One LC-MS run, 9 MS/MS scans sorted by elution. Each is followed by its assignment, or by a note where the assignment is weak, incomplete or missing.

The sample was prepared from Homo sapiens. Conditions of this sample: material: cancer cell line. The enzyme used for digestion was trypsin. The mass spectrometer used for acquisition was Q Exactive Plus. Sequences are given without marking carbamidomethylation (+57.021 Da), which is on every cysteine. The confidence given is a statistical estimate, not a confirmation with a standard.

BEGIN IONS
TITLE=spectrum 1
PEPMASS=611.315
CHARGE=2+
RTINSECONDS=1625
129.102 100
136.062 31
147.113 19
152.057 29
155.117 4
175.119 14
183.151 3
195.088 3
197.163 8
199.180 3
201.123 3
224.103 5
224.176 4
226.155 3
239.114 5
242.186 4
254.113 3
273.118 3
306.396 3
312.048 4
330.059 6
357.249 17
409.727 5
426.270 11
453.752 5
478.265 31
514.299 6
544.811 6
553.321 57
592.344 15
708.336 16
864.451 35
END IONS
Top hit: KINSAPSS(+79.97)PIK
Confidence: 0.95
Source protein: Transcription factor E2F8 (E2F8, A0AVK6) | Order not fixed by the main ion series: K1-I2, N3-A5, P6-S8, P9-I10
Marked peaks:
147.113	y1 +K
357.249	y3 +PI
708.336	y6 +PSS(+79.97)
242.186	b2 +KI
514.299	b5 +NSA
129.102	y1-H2O
426.270	y4-H3PO4
224.176	b2-H2O
864.451	b9-H3PO4
273.118	NSA internal

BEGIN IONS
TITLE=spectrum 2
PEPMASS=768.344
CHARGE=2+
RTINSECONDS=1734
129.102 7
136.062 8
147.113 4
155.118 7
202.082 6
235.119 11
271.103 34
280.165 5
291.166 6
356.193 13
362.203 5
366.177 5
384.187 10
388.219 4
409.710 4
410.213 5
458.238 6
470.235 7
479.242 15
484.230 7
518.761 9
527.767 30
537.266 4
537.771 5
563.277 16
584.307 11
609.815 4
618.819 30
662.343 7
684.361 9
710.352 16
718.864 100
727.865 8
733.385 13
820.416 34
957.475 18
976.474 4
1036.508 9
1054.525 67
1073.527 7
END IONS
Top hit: SNS(+79.97)LPHSAVSNAGSK
Confidence: 0.98
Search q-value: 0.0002 | Source protein: WD repeat-containing protein 20 (WDR20, Q8TBZ3) | Order not fixed by the main ion series: S1-N2, S10-N11, G13-S14
Marked peaks:
147.113	y1 +K
291.166	y3 +GS
362.203	y4 +A
563.277	y6 +SN
662.343	y7 +V
733.385	y8 +A
820.416	y9 +S
957.475	y10 +H
479.242	y10 2+
1054.525	y11 +P
527.767	y11 2+
584.307	y12 2+ +L
202.082	b2 +SN
129.102	y1-H2O
458.238	y5-H2O
470.235	y10-H2O 2+
1036.508	y11-H2O
518.761	y11-H2O 2+
618.819	y13-H3PO4 2+
271.103	b3-H3PO4
384.187	b4-H3PO4
235.119	PH internal

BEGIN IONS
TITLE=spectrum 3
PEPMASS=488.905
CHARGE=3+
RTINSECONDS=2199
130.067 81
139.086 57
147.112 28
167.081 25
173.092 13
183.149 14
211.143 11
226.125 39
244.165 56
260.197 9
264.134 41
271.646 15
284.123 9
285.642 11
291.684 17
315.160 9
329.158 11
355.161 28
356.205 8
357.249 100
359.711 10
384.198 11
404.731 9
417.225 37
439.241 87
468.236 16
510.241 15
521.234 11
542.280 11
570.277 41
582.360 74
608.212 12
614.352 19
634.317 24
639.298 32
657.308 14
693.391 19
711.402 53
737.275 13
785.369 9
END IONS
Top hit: TRGS(+79.97)WSQPQPLK
Confidence: 0.70
Other possibilities: T(+79.97)RGSWSQPQPLK - 0.25
Too few site-determining ions to place the modification firmly.
Source protein: RAS protein activator like-3 (RASAL3, Q86YV0)
Marked peaks (first sequence):
147.112	y1 +K
260.197	y2 +L
357.249	y3 +P
582.360	y5 +PQ
291.684	y5 2+
693.391	y6-NH3
384.198	b4-H3PO4
570.277	b5-H3PO4
285.642	b5-H3PO4 2+
657.308	b6-H3PO4
737.275	b6-H2O
329.158	b6-H3PO4 2+
785.369	b7-H3PO4

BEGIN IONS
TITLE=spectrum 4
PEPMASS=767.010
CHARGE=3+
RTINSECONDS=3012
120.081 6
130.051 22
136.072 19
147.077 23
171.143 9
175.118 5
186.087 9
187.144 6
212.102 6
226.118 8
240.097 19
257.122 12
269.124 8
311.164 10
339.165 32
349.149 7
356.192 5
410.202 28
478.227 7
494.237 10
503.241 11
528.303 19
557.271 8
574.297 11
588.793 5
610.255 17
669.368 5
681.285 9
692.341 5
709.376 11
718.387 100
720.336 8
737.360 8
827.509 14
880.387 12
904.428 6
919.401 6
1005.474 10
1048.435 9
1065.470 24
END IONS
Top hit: QQVAFYGQTLGQAQAHS(+79.97)QEQ
Confidence: 0.90
Source protein: Far upstream element-binding protein 3 (FUBP3, Q96I24) | Order not fixed by the main ion series: A4-F5, G7-E19
Marked peaks:
147.077	y1 +Q
257.122	b2 +QQ
356.192	b3 +V
574.297	b5 +AF
737.360	b6 +Y
130.051	y1-NH3
610.255	y5-H3PO4
880.387	y8-H3PO4
1065.470	y10-H3PO4
240.097	b2-NH3
339.165	b3-NH3
410.202	b4-NH3
557.271	b5-NH3
720.336	b6-NH3
904.428	b8-H2O
1005.474	b9-H2O
186.087	GQ internal
349.149	YGQ internal
120.081	imm. F

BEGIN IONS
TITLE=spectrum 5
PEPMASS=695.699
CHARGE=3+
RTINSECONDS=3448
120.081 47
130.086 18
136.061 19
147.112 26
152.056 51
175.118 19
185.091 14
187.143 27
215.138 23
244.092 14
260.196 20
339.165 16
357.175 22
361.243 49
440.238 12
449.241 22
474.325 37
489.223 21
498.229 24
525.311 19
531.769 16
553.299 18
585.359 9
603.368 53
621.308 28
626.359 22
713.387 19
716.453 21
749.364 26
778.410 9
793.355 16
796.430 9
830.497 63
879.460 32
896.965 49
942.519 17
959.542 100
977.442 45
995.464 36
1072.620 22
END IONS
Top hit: VSRLS(+79.97)TSTTIENIEITIK
Confidence: 0.45
Other possibilities: VS(+79.97)RLSTSTTIENIEITIK - 0.40; VSRLSTS(+79.97)TTIENIEITIK - 0.05; VSRLST(+79.97)STTIENIEITIK - 0.05
Too few site-determining ions to place the modification firmly.
Source protein: Gamma-adducin (ADD3, Q9UEY8)
Marked peaks (first sequence):
147.112	y1 +K
260.196	y2 +I
361.243	y3 +T
474.325	y4 +I
603.368	y5 +E
716.453	y6 +I
830.497	y7 +N
959.542	y8 +E
1072.620	y9 +I
130.086	y1-NH3
585.359	y5-H2O
525.311	b5-H3PO4
626.359	b6-H3PO4
713.387	b7-H3PO4
793.355	b7-H2O
498.229	b9-H2O 2+
187.143	TI-CO internal
215.138	TI internal
244.092	EN internal
339.165	IEN-H2O internal
357.175	IEN internal

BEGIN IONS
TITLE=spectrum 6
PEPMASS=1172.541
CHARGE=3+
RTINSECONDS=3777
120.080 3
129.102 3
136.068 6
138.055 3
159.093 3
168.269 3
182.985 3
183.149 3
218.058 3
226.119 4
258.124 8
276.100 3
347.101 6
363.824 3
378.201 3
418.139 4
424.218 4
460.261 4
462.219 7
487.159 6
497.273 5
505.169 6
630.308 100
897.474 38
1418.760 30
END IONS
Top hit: CGEASPPSAACGSPASQLVATPS(+79.97)LELGPIPAGEEK
Confidence: 0.40
Other possibilities: CGEASPPSAACGSPASQLVAT(+79.97)PSLELGPIPAGEEK - 0.10; CGEASPPSAACGS(+79.97)PASQLVATPSLELGPIPAGEEK - 0.05; something else - 0.45
Too few site-determining ions to place the modification firmly.
Marked peaks (first sequence):
462.219	y4
630.308	y6 +PA
897.474	y9 +GPI
218.058	b2 +CG
347.101	b3 +E
418.139	b4 +A
505.169	b5 +S
129.102	y1-H2O
258.124	y5-H2O 2+
1418.760	y14-H3PO4
487.159	b5-H2O
226.119	PAG internal
424.218	PPSAA internal
497.273	PASQL internal

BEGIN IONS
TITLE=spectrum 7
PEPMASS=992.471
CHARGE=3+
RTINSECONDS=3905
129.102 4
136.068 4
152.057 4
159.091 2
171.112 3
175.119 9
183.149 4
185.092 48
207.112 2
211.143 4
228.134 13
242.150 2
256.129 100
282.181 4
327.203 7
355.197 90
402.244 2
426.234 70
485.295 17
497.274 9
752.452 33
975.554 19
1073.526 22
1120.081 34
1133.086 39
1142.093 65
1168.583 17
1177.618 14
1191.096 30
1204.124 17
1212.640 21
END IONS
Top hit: (+42.01)-AAAVAAPLAAGGEEAAATTS(+79.97)VPGS(+79.97)PGLPGRR
Confidence: 0.45
Other possibilities: (+42.01)-AAAVAAPLAAGGEEAAATT(+79.97)SVPGS(+79.97)PGLPGRR - 0.20; (+42.01)-AAAVAAPLAAGGEEAAAT(+79.97)TSVPGS(+79.97)PGLPGRR - 0.20
Too few site-determining ions to place the modification firmly.
Source protein: Leucine-rich repeat and calponin homology domain-containing protein 4 (LRCH4, O75427)
Marked peaks (first sequence):
175.119	y1 +R
485.295	y4 +PGR
752.452	y7 +PGL
1073.526	y10 +PGS(+79.97)
185.092	b2 +(+42.01)-AA
256.129	b3 +A
355.197	b4 +V
426.234	b5 +A
497.274	b6 +A
975.554	y10-H3PO4
228.134	a3
327.203	a4
171.112	AV internal
183.149	PL-CO internal
211.143	PL internal
242.150	AAV internal
282.181	APL internal

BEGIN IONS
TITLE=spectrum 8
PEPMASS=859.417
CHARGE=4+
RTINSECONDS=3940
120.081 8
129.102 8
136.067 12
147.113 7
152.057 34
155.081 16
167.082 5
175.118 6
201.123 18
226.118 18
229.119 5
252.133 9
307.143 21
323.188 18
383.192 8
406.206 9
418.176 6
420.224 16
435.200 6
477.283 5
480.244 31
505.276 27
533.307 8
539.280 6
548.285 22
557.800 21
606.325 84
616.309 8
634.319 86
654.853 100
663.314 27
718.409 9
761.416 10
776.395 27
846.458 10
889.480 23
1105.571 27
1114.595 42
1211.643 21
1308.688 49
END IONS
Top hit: DIS(+79.97)PEKSELDLGEPGPPGVEPPPQLLDIQCK
Confidence: 0.70
Other possibilities: DISPEKS(+79.97)ELDLGEPGPPGVEPPPQLLDIQCK - 0.15
Too few site-determining ions to place the modification firmly.
Source protein: Zinc finger protein 318 (ZNF318, Q5VUA4)
Marked peaks (first sequence):
147.113	y1 +K
307.143	y2 +C
435.200	y3 +Q
548.285	y4 +I
663.314	y5 +D
776.395	y6 +L
889.480	y7 +L
1114.595	y9 +PQ
557.800	y9 2+
1211.643	y10 +P
606.325	y10 2+
1308.688	y11 +P
654.853	y11 2+
229.119	b2 +DI
129.102	y1-H2O
418.176	y3-NH3
201.123	a2
155.081	PG internal
226.118	PQ internal
252.133	PGP internal
383.192	PGVE internal
406.206	PGPPG internal
420.224	PPPQ internal
480.244	PPGVE internal
505.276	PGPPGV internal
533.307	PPPQL internal

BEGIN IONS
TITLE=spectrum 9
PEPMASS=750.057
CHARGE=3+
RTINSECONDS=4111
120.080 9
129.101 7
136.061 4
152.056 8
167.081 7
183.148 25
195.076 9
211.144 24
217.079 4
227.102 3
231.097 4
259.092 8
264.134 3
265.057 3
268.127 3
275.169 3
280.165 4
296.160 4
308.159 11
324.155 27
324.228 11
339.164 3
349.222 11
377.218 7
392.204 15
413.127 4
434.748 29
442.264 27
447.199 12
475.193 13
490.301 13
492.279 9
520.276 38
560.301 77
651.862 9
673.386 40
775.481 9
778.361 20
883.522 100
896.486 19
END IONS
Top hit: EEPPEPVPS(+79.97)PIIPILPSTAGK
Confidence: 0.90
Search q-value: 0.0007 | Source protein: Histone-lysine N-methyltransferase 2C (KMT2C, Q8NEZ4) | Order not fixed by the main ion series: P3-V7, P8-I12, P13-I14, P16-T18, A19-K21
Marked peaks:
275.169	y3 +AGK
560.301	y6 +PST
673.386	y7 +L
883.522	y9 +PI
442.264	y9 2+
259.092	b2 +EE
778.361	b7
129.101	y1-H2O
231.097	a2
183.148	PI-CO internal
211.144	PI internal
227.102	EP internal
265.057	PS(+79.97) internal
324.155	EPP internal
324.228	PII internal
475.193	PS(+79.97)PI internal
520.276	PPEPV internal